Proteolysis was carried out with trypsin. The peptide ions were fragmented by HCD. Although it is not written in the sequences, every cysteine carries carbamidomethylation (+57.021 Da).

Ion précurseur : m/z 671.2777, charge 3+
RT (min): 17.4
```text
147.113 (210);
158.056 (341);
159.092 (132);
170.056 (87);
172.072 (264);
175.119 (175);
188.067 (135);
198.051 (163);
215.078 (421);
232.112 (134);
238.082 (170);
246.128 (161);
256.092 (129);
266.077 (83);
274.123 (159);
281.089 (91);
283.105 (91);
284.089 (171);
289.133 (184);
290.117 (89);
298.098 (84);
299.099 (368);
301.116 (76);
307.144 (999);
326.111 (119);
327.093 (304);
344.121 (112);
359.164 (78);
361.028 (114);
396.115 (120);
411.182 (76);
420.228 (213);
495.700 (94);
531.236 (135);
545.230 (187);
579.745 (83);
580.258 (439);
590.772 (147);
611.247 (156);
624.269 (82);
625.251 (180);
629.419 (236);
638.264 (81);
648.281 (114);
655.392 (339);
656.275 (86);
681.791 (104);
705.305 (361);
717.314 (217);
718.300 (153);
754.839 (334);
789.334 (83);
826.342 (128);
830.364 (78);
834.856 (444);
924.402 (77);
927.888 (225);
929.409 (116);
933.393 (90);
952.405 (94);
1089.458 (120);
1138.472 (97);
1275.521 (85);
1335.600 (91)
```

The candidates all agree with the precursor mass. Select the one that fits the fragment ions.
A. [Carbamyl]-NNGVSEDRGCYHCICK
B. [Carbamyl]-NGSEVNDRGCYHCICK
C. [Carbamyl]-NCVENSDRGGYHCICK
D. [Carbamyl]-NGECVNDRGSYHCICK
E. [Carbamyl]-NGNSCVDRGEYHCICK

It's D: [Carbamyl]-NGECVNDRGSYHCICK.

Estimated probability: 99%
Peak labels:
- 147.113: y1
- 158.056: b1
- 198.051: b2-17
- 215.078: b2
- 246.128: int CI-28
- 274.123: int CI
- 289.133: y2-18
- 290.117: y2-17
- 298.098: int HC
- 307.144: y2
- 326.111: b3-18
- 327.093: b3-17
- 344.121: b3
- 359.164: y5(2+)
- 411.182: int HCI
- 420.228: y3
- 580.258: y4
- 590.772: y9(2+)
- 648.281: y10(2+)
- 705.305: y11(2+)
- 717.314: y5
- 754.839: y12(2+)
- 826.342: y13-17(2+)
- 834.856: y13(2+)
- 927.888: y15(2+)